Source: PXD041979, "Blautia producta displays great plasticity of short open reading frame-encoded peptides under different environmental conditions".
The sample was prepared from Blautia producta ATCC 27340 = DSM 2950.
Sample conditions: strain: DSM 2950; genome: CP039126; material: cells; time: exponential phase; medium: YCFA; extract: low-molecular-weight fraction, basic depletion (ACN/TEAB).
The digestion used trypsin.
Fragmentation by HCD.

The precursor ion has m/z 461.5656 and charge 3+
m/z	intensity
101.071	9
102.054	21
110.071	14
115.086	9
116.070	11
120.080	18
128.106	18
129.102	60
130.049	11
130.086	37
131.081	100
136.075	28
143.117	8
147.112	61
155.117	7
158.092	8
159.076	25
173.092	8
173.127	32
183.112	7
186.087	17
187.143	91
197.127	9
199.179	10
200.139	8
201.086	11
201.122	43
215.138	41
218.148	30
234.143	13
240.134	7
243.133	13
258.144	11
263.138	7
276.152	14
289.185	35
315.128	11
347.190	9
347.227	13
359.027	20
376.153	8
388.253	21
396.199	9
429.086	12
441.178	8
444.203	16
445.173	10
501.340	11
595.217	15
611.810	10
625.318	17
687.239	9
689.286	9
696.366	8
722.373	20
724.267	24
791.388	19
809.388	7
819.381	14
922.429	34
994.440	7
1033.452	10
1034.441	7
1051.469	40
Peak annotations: immonium E 102.054, y1-H2O 129.102, y1-NH3 130.086, immonium Y 136.075, y1 147.112, a2 173.127, b2-H2O 183.112, b2 201.122, y2 234.143, y3 347.227, y7-H2O++ 396.199, int. EMSP 445.173, y5 625.318, y6 722.373, y7-H2O 791.388, y8-H2O 922.429, y9-H2O 1051.469
Hits:
  VTIEMSPYDLSK (0.99)
Molecular formula: C61H99N13O21S
Theoretical neutral mass: 1381.6799 Da
Error: -3.6 ppm
Protein's organism: Blautia producta
Observed mass: 1381.675 Da
Order not shown by the fragments: V1-T2, I3-S6, Y8-D9